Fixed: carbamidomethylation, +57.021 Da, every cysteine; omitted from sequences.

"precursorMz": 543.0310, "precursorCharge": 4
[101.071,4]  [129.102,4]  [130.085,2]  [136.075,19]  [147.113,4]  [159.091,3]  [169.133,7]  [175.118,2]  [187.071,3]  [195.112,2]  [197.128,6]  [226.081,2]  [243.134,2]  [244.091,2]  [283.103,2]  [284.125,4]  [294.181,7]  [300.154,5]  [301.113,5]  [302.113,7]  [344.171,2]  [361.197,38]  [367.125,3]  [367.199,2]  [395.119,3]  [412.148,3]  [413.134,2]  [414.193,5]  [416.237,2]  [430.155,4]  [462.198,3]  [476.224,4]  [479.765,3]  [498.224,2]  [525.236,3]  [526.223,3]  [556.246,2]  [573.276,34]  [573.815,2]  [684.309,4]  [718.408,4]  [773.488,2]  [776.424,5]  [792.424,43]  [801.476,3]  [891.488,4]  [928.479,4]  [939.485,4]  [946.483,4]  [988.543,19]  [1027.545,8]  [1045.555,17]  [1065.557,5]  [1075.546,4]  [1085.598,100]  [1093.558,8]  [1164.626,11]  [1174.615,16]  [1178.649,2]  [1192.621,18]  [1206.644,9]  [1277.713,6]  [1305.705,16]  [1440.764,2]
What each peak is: imm Q at 101.07, imm Y at 136.08, imm W at 159.09, a2 at 169.13, y1 at 175.12, b2 at 197.13, y2-NH3 at 344.17, y2 at 361.20, y3 at 476.22, b8++ at 479.77, y4-NH3 at 556.25, y4 at 573.28, y5-NH3 at 684.31, b9-H2O at 1027.55, b9 at 1045.56, a10 at 1164.63, b10-H2O at 1174.62, b10 at 1192.62, a11 at 1277.71, b11 at 1305.71
Proposed sequence: VPLLHNFHSFLYQPDWR [confident]
Mods: none
Mass error: -0.3 ppm
Residues the ladder does not order: V1-P2, L3-H8, Y12-Q13

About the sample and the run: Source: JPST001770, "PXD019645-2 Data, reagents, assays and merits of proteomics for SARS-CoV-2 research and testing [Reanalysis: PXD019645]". Proteins were digested with trypsin. Note that the instrument was Orbitrap Fusion Lumos.